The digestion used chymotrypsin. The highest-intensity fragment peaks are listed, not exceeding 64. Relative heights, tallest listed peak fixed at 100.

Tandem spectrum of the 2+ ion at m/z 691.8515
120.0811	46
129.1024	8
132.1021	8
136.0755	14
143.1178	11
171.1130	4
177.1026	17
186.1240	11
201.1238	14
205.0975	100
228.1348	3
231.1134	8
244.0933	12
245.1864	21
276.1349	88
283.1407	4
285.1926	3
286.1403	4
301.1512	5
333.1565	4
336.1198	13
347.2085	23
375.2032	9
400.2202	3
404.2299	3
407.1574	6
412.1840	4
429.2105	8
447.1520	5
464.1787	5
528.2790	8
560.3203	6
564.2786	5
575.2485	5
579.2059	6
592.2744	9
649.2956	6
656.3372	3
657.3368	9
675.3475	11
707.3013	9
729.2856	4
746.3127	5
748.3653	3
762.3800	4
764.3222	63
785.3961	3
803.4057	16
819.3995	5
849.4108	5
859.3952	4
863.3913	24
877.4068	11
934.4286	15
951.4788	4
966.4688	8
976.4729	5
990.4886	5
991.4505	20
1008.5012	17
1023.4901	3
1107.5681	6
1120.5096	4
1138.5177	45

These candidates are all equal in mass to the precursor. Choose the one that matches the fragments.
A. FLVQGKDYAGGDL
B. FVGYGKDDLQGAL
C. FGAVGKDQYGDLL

The answer is FGAVGKDQYGDLL, option C.

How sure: very strong
Labelled peaks: 132.1021 = y1; 245.1864 = y2; 951.4788 = y8; 1008.5012 = y9; 1107.5681 = y10; 205.0975 = b2; 276.1349 = b3; 375.2032 = b4; 560.3203 = b6; 675.3475 = b7; 803.4057 = b8; 966.4688 = b9; 1023.4901 = b10; 1138.5177 = b11; 990.4886 = y9-H2O; 657.3368 = b7-H2O; 785.3961 = b8-H2O; 1120.5096 = b11-H2O; 177.1026 = a2; 347.2085 = a4; 143.1178 = internal AV-CO; 171.1130 = internal AV; 186.1240 = internal GK; 228.1348 = internal GAV; 244.0933 = internal DQ; 285.1926 = internal VGK; 286.1403 = internal GDL; 301.1512 = internal GKD; 336.1198 = internal YGD; 400.2202 = internal VGKD; 407.1574 = internal DQY; 429.2105 = internal GKDQ; 464.1787 = internal DQYG; 120.0811 = immonium F; 136.0755 = immonium Y